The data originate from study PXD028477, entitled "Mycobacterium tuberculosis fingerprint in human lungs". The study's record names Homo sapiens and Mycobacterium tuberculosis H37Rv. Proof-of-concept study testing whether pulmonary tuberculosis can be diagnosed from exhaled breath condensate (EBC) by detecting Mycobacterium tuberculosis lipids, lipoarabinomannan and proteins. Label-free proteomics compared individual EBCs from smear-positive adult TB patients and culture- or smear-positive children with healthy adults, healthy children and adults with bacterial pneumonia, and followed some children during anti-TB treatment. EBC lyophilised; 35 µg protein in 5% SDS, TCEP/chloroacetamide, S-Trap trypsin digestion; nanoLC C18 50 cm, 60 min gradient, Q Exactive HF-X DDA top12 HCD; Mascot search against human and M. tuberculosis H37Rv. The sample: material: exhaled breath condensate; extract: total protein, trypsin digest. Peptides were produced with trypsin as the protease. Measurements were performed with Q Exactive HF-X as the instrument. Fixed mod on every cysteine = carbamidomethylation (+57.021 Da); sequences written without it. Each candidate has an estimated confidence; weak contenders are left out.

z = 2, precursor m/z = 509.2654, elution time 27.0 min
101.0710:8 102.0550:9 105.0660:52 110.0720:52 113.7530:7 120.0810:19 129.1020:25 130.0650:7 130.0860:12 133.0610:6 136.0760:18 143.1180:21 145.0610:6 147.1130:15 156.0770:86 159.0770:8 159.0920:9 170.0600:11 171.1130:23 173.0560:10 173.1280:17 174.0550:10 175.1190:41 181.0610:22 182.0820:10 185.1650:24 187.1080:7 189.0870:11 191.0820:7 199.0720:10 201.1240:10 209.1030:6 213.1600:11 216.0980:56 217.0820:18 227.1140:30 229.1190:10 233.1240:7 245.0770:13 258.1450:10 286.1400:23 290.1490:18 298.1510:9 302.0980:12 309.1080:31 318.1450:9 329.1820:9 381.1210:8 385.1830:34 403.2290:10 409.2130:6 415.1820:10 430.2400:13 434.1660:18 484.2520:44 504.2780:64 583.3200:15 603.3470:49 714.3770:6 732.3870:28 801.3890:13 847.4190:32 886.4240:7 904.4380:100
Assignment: LGDEVTLDR
Confidence: 99%
Theoretical neutral mass: 1016.5138 Da
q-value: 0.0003
Protein's organism: Mycobacterium tuberculosis
Observed mass: 1016.516 Da
Ions assigned:
m/z 102.0550: imm. E
m/z 143.1180: a2
m/z 171.1130: b2
m/z 175.1190: y1
m/z 258.1450: a3
m/z 286.1400: b3
m/z 290.1490: y2
m/z 302.0980: int(GDE)
m/z 403.2290: y3
m/z 415.1820: b4
m/z 504.2780: y4
m/z 603.3470: y5
m/z 714.3770: y6-H2O
m/z 732.3870: y6
m/z 847.4190: y7
m/z 886.4240: y8-H2O
m/z 904.4380: y8